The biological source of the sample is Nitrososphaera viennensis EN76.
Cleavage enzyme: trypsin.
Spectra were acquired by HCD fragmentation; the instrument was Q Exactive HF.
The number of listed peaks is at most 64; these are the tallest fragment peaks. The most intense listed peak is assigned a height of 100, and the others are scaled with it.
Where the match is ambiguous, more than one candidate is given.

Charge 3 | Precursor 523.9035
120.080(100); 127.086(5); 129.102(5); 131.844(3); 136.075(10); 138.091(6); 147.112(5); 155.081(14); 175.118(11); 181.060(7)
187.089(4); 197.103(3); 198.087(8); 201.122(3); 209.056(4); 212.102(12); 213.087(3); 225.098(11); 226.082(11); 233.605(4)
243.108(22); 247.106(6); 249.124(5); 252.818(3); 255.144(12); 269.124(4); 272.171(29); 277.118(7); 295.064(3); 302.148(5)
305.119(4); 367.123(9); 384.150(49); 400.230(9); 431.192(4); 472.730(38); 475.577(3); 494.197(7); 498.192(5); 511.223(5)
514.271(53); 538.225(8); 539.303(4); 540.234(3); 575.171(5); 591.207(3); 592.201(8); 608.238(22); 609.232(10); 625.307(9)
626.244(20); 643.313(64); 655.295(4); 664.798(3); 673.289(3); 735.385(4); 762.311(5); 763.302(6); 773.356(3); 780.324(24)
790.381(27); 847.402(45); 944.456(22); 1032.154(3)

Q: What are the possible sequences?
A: QNPNGDPGFENQPR [firm]

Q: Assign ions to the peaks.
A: 120.080 -> F immonium; 643.313 -> y5; 514.271 -> y4; 384.150 -> internal-PNGD; 847.402 -> y7; 472.730 -> y8(2+); 272.171 -> y2; 790.381 -> y6; 780.324 -> b8; 243.108 -> b2; 608.238 -> b6-H2O; 944.456 -> y8; 155.081 -> internal-PG; 255.144 -> y2-NH3; 212.102 -> internal-NP; 226.082 -> b2-NH3; 225.098 -> b2-H2O; 175.118 -> y1; 400.230 -> y3; 625.307 -> y5-H2O; 538.225 -> internal-PNGDPG; 494.197 -> b5-NH3; 277.118 -> internal-FE; 763.302 -> b8-NH3; 762.311 -> b8-H2O; 302.148 -> internal-PGF; 249.124 -> y4-NH3(2+); 511.223 -> b5; 127.086 -> internal-PG-CO; 269.124 -> internal-PNG; 431.192 -> internal-PGFE; 655.295 -> y12-H2O(2+); 773.356 -> y6-NH3; 213.087 -> internal-DP; 673.289 -> internal-PGFENQ

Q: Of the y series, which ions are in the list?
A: y1, y2, y3, y4, y5, y6, y7 and y8.